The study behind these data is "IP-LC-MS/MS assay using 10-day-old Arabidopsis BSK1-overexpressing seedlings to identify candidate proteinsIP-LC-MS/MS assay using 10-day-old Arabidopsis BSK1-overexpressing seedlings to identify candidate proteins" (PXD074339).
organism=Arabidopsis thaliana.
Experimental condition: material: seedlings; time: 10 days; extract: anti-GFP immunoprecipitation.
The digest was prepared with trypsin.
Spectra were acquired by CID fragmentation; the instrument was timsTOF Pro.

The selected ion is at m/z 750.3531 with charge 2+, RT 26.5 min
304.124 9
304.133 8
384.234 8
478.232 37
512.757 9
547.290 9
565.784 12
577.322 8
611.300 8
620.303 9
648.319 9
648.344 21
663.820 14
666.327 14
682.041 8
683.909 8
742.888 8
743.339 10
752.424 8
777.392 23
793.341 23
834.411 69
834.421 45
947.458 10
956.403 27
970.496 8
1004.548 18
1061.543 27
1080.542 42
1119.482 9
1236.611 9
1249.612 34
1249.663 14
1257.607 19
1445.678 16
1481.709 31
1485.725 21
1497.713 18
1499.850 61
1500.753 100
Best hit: SYTSGGLGEAVSESR [90%]
Mods: none
Formula: C61H98N18O26
Intensity explained: 27%
Backbone bonds with an ion: 6 of 14
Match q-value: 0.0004
Measured neutral mass: 1498.692 Da
Stretches of unproven order: S1-Y2, T3-S4, G5-L7, A10-V11, S12-R15
Peak assignments:
y4	478.232
y6 +AV	648.319
y7 +E	777.392
y8 +G	834.411
y11 +GGL	1061.543
y13 +TS	1249.612
b7	666.327
y12-H2O++	565.784